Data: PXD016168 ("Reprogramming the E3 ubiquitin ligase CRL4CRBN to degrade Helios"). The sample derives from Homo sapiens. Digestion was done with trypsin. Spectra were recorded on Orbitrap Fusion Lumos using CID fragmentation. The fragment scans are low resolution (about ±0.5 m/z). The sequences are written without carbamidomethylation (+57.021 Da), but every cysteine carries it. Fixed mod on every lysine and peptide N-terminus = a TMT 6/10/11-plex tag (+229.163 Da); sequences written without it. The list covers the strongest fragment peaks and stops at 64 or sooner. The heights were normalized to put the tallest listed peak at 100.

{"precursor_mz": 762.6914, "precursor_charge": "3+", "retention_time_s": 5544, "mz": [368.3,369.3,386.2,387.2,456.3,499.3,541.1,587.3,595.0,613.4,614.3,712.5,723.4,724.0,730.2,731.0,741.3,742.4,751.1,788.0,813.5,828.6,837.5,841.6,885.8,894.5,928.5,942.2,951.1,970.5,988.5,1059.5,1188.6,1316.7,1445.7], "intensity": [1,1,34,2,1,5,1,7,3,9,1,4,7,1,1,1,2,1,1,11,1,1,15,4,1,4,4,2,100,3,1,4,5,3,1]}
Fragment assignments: 951.1 -> b14++ | 386.2 -> y3 | 837.5 -> b12++ | 788.0 -> b11++ | 613.4 -> y5 | 723.4 -> b10++ | 587.3 -> b3 | 499.3 -> y4 | 1188.6 -> b8 | 712.5 -> y6 | 1059.5 -> b7 | 894.5 -> b13++ | 928.5 -> b6 | 841.6 -> y7 | 1316.7 -> b9 | 595.0 -> b8++ | 970.5 -> y8 | 942.2 -> b14-H2O++ | 387.2 -> y3 13C | 813.5 -> b5 | 1445.7 -> b10 | 614.3 -> y5 13C
Possible sequences:
1. PEMPEDMEQEEVNIPNR (confidence 99%)
Mods: only the fixed ones
Calculated monoisotopic mass: 2285.0507 Da
Mass error: +0.7 ppm
Explained intensity: 93%
Backbone bonds with an ion: 11 of 16
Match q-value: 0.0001
Protein match: Isoform 2 of Methionine adenosyltransferase 2 subunit beta (MAT2B, Q9NZL9-2)
Species: Homo sapiens